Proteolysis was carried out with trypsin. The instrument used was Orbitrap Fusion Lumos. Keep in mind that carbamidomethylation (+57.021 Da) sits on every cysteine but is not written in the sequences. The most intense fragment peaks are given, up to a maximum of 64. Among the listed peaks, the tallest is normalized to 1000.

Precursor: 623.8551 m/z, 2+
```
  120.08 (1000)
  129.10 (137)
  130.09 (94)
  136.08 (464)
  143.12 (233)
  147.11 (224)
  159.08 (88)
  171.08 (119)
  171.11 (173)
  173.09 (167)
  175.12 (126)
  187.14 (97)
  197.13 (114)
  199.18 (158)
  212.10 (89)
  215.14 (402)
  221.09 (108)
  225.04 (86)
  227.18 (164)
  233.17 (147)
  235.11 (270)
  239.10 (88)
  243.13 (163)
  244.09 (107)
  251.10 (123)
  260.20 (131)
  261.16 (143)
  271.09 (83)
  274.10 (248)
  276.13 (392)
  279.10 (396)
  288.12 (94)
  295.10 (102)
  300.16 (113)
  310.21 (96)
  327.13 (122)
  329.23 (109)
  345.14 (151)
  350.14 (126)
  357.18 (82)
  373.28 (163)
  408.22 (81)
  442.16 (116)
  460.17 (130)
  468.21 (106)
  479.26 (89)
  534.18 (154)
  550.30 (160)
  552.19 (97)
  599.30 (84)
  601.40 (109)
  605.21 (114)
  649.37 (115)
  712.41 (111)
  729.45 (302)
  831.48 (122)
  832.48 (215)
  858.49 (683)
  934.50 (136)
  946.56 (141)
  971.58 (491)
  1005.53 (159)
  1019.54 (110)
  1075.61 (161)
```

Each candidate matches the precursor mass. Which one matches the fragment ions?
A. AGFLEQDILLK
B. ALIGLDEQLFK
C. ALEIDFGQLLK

The answer is AGFLEQDILLK, option A.

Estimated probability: 99%
Assigned peaks:
ion	m/z
F immonium	120.08
y1-H2O	129.10
y1-NH3	130.09
y1	147.11
y2	260.20
b3	276.13
internal QDI	357.18
y3	373.28
y5	601.40
y6	729.45
y7	858.49
y8	971.58